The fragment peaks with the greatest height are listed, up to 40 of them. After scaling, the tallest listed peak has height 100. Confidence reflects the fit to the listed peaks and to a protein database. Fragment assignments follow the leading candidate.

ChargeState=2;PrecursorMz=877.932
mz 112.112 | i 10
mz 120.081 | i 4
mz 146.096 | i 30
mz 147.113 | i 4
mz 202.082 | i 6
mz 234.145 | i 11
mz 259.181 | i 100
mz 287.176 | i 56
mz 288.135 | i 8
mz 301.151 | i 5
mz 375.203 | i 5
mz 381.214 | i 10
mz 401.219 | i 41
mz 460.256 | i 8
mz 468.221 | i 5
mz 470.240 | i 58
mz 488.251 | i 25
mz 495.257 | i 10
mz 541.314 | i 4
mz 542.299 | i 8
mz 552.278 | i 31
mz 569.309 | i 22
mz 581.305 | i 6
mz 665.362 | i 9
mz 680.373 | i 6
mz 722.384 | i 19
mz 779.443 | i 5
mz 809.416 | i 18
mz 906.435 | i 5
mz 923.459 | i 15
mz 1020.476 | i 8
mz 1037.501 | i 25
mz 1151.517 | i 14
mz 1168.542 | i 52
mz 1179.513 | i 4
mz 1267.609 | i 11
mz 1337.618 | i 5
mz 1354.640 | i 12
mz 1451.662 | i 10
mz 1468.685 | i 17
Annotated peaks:
y_1	147.113
y_2	234.145
y_3	381.214
y_4	495.257
y_5	552.278
y_6	665.362
y_7	722.384
y_8	809.416
y_9	923.459
y_10	1037.501
y_11	1168.542
y_12	1267.609
y_13	1354.640
y_14	1468.685
b_2	287.176
b_3	401.219
b_4	488.251
y_9-NH3	906.435
y_10-NH3	1020.476
y_11-NH3	1151.517
y_13-NH3	1337.618
y_14-NH3	1451.662
b_4-H2O	470.240
b_5-H2O	569.309
a_1	112.112
a_2	259.181
a_4	460.256
internal NS	202.082
internal NSV	301.151
imm F	120.081
Rank 1: [Delta:H(2)C(2)]-LFNSVMNNSGLGNFSK 0.85
Mods: an acetaldehyde adduct on the N-terminus; Explained intensity: 88%; Bonds covered: 14 of 15; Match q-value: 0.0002; Neutral mass: 1753.849 Da; Residues whose order the peaks leave open: L1-F2

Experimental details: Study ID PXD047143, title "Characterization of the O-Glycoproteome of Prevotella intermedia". The material is from Prevotella intermedia ATCC 25611 = DSM 20706. The sample: strain: ATCC 25611. The protease here was trypsin. What were the spectra measured on? Orbitrap Fusion Lumos.